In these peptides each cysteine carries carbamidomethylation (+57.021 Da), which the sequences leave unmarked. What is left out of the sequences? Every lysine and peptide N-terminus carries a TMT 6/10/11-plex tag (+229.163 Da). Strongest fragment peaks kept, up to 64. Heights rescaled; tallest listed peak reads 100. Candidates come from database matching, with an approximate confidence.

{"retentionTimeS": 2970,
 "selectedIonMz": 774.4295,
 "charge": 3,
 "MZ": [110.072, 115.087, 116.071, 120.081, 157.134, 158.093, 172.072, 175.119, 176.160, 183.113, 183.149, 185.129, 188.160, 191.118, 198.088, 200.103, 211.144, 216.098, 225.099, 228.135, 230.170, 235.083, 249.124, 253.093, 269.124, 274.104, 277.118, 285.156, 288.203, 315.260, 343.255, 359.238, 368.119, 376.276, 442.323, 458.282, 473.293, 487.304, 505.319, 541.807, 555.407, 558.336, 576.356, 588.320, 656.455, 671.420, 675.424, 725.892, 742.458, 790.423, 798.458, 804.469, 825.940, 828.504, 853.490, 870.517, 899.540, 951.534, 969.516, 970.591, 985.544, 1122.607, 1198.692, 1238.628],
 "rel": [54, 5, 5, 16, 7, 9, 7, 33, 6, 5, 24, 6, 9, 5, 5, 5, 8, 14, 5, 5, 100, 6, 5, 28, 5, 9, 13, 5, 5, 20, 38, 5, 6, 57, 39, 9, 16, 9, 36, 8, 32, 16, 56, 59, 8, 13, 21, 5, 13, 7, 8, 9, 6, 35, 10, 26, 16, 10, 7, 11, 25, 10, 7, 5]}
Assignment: IVITGDAALDHDQALAQAIR via the M+1 peak
P(correct): 0.85
Modified residues: only the fixed ones
Share of listed intensity explained: 56%
Protein: Band 4.1-like protein 2 (Epb41l2, O70318)
Organism: Mus musculus
Order not fixed by the main ion series: G5-D6, A8-D10
Fragment assignments: y1 +R = 175.12, y2 +I = 288.20, y3 +A = 359.24, y4 +Q = 487.30, y5 +A = 558.34, y6 +L = 671.42, y7 +A = 742.46, y8 +Q = 870.52, y9 +D = 985.54, y10 +H = 1122.61, b1 +I = 343.26, b2 +V = 442.32, b3 +I = 555.41, b4 +T = 656.46, b6 +GD = 828.50, b7 +A = 899.54, b10 +ALD = 1198.69, b12^2 +HD = 725.89, y1-17 = 158.09, y8-17 = 853.49, a1 = 315.26, AL-28 internal = 157.13, AL internal = 185.13, QA internal = 200.10, DH-28 internal = 225.10, DH internal = 253.09, TGD internal = 274.10, DHD internal = 368.12, imm(H) = 110.07, cleaved tag = 230.17

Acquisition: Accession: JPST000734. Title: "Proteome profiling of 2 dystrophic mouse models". The biological source of the sample is Mus musculus. Conditions of this sample: strain: C57BL/6 background; material: tibialis anterior muscle; health: mixed: healthy and Duchenne muscular dystrophy models; time: 80 weeks of age; multiplexed genotypes: wild type, mdx, mdx52 (3 mice each); fraction: IEF fraction 36. Enzymatic digestion was performed using trypsin. Spectra were recorded on Q Exactive using HCD fragmentation.